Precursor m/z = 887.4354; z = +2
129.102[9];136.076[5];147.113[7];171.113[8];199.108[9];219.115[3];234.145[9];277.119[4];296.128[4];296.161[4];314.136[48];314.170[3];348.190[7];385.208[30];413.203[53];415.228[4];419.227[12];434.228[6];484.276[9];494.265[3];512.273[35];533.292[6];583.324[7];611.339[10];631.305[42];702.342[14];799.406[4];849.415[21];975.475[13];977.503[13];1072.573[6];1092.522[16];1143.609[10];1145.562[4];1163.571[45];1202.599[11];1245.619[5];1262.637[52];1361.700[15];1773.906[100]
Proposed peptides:
1. [-17.0265]-QIAFENLNDAAAVASEK (90%)
Calculated monoisotopic mass: 1772.8581 Da | Error: -1.0 ppm | Explained intensity: 9% | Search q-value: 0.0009 | Observed mass: 1772.856 Da | Order not shown by the fragments: Q1-A3, F4-E5, N6-L7, N8-A12, A14-E16
Identified fragments: 147.113 is y1; 434.228 is y4; 533.292 is y5; 975.475 is y10; 1202.599 is y12; 296.161 is b3; 799.406 is b7; 129.102 is y1-H2O

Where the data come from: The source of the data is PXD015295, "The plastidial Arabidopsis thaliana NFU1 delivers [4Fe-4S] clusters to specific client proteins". The sample comes from Arabidopsis thaliana. Experimental condition: material: seedlings; time: 14 days; extract: anti-GFP co-immunoprecipitate. The proteins underwent trypsin digestion. Recorded on Q Exactive. Processing: isotope clusters collapsed and converted to charge 1; other peaks left as measured.